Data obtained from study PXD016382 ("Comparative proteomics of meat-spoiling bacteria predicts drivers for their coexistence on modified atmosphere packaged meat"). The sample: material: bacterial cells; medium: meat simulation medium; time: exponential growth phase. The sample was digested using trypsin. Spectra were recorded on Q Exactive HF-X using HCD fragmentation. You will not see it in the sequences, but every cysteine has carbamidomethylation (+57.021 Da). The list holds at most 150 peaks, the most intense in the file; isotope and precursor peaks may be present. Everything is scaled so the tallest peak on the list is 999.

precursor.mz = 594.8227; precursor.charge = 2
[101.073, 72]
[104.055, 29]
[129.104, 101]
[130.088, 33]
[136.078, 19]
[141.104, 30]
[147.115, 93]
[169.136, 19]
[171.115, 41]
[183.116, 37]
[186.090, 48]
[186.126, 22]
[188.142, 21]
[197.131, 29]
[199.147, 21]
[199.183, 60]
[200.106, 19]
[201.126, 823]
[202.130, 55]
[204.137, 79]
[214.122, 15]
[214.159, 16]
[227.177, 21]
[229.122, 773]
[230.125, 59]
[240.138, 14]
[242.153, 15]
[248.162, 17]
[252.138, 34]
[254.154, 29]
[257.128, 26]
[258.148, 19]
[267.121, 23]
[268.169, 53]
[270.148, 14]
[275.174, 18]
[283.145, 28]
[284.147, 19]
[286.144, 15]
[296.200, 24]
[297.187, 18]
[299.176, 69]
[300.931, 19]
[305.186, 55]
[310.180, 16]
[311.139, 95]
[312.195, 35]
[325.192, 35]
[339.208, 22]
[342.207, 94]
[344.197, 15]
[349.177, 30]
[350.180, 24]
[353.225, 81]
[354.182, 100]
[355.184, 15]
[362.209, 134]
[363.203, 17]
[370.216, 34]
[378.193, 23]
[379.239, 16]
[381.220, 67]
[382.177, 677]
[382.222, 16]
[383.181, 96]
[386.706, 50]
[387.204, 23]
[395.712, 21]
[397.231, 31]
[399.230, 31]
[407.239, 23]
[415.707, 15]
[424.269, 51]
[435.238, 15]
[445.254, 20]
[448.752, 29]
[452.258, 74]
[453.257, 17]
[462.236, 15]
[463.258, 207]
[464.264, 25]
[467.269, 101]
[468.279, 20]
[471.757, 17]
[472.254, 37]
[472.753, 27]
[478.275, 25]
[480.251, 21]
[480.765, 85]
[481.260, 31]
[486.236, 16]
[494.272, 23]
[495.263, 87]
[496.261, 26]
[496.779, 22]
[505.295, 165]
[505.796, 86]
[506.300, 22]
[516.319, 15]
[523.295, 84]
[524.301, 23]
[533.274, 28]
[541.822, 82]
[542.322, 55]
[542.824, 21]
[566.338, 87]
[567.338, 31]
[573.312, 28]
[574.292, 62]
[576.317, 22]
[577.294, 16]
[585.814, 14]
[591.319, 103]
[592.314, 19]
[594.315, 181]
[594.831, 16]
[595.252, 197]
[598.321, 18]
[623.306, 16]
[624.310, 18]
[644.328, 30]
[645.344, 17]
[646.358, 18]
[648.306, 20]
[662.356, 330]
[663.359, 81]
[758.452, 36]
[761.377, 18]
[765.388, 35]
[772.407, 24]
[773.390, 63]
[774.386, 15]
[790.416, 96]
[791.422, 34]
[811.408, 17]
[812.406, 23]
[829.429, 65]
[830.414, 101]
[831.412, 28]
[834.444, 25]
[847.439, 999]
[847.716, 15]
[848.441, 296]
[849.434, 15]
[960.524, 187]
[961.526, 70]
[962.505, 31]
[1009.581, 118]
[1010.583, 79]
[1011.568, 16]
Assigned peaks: Imm-Q (101.07); y1-H2O (129.10); y1-NH3 (130.09); y1 (147.12); IG internal (171.12); GQ internal (186.09); y2-H2O (186.13); LI-CO internal (199.18); QA internal (200.11); a2 (201.13); a2 M+1 (202.13); y2 (204.14); LI internal (227.18); b2 (229.12); b2 M+1 (230.13); GQA internal (257.13); IGQ internal (299.18); y3 (305.19); b3 (342.21); y4-H2O (344.20); y4 (362.21); IGQA internal (370.22); b4-H2O (381.22); b4-H2O M+1 (382.22); y8-H2O^2 (386.71); y8-H2O^2 M+1 (387.20); y8^2 (395.71); b4 (399.23); y9-NH3^2 (415.71); y5 (463.26); y5 M+1 (464.26); y10-H2O^2 (471.76); y10-NH3^2 (472.25); y10-NH3^2 M+1 (472.75); y10^2 (480.77); y6-H2O (573.31); y6-NH3 (574.29); p-H2O^2 (585.81); y6 (591.32); y7 (662.36); y7 M+1 (663.36); y8-H2O (772.41); y8-NH3 (773.39); y8 (790.42); y8 M+1 (791.42); y9-H2O (829.43); y9-NH3 (830.41); y9-NH3 M+1 (831.41); y9 (847.44); y9 M+1 (848.44); y10 (960.52); y10 M+1 (961.53)
Interpretation: DLIGQAQTGTGK [0.99]
Modified residues: none
Formula: C49H85N15O19
Precursor error: +13.6 ppm
Intensity explained: 58%
Bonds covered: 10 of 11